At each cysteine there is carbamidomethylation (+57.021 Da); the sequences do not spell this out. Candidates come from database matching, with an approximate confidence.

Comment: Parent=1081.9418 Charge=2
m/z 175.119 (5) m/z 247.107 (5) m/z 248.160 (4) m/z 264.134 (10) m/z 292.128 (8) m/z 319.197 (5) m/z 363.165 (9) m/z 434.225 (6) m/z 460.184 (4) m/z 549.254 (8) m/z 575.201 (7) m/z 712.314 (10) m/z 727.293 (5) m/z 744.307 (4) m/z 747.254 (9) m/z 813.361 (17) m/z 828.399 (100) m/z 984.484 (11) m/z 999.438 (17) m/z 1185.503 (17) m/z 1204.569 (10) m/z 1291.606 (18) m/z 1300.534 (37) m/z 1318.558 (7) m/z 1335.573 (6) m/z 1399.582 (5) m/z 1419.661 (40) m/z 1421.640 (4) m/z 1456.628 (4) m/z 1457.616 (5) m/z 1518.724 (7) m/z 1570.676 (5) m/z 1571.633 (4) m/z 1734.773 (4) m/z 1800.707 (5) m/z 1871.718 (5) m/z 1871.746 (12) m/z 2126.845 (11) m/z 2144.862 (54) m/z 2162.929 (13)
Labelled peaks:
y2 248.160
y3 319.197
y4 434.225
y5 549.254
y6 712.314
y7 813.361
y8 999.438
y10 1185.503
y11 1300.534
y12 1399.582
y13 1456.628
y14 1571.633
y16 1800.707
y17 1871.746
b2 292.128
b3 363.165
b4-NH3 460.184
b5-NH3 575.201
b7-NH3 747.254
a2 264.134
Proposed peptide: QYANDN(+0.98)GVDGEWTYDDATK (0.60); alternatively QYAN(+0.98)DNGVDGEWTYDDATK (0.40)
Taxon: Streptococcus sp.

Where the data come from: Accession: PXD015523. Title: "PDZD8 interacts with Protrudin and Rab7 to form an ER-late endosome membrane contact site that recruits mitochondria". In terms of species, the sample is from Homo sapiens. Sample conditions: strain: HCT116; material: cells; treatment: DSP crosslinking; extract: immunoprecipitation, on-bead tryptic digest. Digestion enzyme: trypsin. Data acquired on Q Exactive Plus. Multiply charged fragments may be listed at their singly charged m/z, since the data were charge-deconvoluted.